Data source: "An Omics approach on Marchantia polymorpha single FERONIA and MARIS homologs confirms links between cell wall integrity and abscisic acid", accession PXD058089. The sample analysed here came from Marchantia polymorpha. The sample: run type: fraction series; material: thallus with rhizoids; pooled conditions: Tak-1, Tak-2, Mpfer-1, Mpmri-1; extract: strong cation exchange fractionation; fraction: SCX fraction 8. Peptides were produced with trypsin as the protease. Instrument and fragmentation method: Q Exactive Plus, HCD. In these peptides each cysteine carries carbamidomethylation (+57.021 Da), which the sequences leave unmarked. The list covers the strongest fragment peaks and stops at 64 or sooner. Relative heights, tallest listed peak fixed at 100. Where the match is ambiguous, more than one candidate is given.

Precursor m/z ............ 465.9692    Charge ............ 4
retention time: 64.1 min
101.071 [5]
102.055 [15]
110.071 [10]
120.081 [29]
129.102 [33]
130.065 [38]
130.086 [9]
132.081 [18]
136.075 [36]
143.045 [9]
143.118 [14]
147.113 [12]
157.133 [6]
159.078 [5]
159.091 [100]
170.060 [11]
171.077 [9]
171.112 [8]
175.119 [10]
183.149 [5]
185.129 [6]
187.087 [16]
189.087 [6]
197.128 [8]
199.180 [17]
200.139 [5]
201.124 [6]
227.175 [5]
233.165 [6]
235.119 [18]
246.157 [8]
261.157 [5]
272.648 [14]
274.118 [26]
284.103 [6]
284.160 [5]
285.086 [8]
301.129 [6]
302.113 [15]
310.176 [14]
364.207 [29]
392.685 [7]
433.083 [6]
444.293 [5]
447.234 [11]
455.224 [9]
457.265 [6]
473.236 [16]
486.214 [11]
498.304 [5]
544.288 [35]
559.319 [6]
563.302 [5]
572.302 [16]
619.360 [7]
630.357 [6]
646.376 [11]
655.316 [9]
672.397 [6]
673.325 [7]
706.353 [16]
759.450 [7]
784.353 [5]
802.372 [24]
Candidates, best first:
* TDKQVWDWEEPHYK (99%)
PTMs: none; Elemental formula: C86H117N21O26; Precursor error: -0.1 ppm; Share of listed intensity explained: 55%; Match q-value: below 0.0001; Residues the ladder does not order: T1-Q4, W6-W8
Marked peaks:
101.071 [5] <immonium Q>
102.055 [15] <immonium E>
110.071 [10] <immonium H>
120.081 [29] <unknown>
129.102 [33] <y1-18>
130.065 [38] <unknown>
130.086 [9] <y1-17>
132.081 [18] <unknown>
136.075 [36] <immonium Y>
143.045 [9] <unknown>
143.118 [14] <unknown>
147.113 [12] <y1>
157.133 [6] <unknown>
159.078 [5] <unknown>
159.091 [100] <immonium W>
170.060 [11] <unknown>
171.077 [9] <unknown>
171.112 [8] <unknown>
175.119 [10] <unknown>
183.149 [5] <unknown>
185.129 [6] <unknown>
187.087 [16] <unknown>
189.087 [6] <a2>
197.128 [8] <unknown>
199.180 [17] <unknown>
200.139 [5] <unknown>
201.124 [6] <unknown>
227.175 [5] <unknown>
233.165 [6] <unknown>
235.119 [18] <internal-PH>
246.157 [8] <unknown>
261.157 [5] <unknown>
272.648 [14] <y4^2>
274.118 [26] <internal-WD-28>
284.103 [6] <unknown>
284.160 [5] <unknown>
285.086 [8] <unknown>
301.129 [6] <internal-HY>
302.113 [15] <internal-WD>
310.176 [14] <y2>
364.207 [29] <unknown>
392.685 [7] <y6-18^2>
433.083 [6] <unknown>
444.293 [5] <unknown>
447.234 [11] <y3>
455.224 [9] <b4-18>
457.265 [6] <unknown>
473.236 [16] <b4>
486.214 [11] <y7-17^2>
498.304 [5] <unknown>
544.288 [35] <y4>
559.319 [6] <unknown>
563.302 [5] <unknown>
572.302 [16] <b5>
619.360 [7] <unknown>
630.357 [6] <unknown>
646.376 [11] <unknown>
655.316 [9] <y5-18>
672.397 [6] <unknown>
673.325 [7] <y5>
706.353 [16] <unknown>
759.450 [7] <unknown>
784.353 [5] <y6-18>
802.372 [24] <y6>